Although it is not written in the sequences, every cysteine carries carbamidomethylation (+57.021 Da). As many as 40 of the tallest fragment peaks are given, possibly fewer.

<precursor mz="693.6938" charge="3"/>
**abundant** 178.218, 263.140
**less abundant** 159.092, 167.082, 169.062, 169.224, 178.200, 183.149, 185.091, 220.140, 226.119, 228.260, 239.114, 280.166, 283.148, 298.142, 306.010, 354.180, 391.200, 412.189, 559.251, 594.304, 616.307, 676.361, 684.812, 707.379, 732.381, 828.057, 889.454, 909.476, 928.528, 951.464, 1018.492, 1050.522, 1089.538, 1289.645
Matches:
1) HTLNQIDEVKVWPQQPF	almost certain, 99%
Theoretical neutral mass: 2078.0585 Da
Precursor error: +0.5 ppm
Share of listed intensity explained: 49%
Specificity: one end was not made by the enzyme
Residues whose order the peaks leave open: H1-T2, L3-Q5, D7-E8, K10-W12, P13-Q14, P16-F17
Annotation: 159.092 imm(W) | 226.119 int(PQ) | 239.114 b2 | 263.140 y2 | 354.180 int(PQQ) | 391.200 y3 | 594.304 b5 | 616.307 y5 | 707.379 b6 | 732.381 b12 2+ | 951.464 b8 | 1050.522 b9

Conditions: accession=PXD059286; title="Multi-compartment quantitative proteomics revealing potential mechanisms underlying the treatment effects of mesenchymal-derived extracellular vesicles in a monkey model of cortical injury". The analysed material came from Macaca mulatta. The sample: material: depleted plasma; health: cortical injury of primary motor cortex; time: 14 days after injury (before second infusion). Peptides were produced with trypsin as the protease. MS instrument: Orbitrap Fusion Lumos | fragmentation: HCD.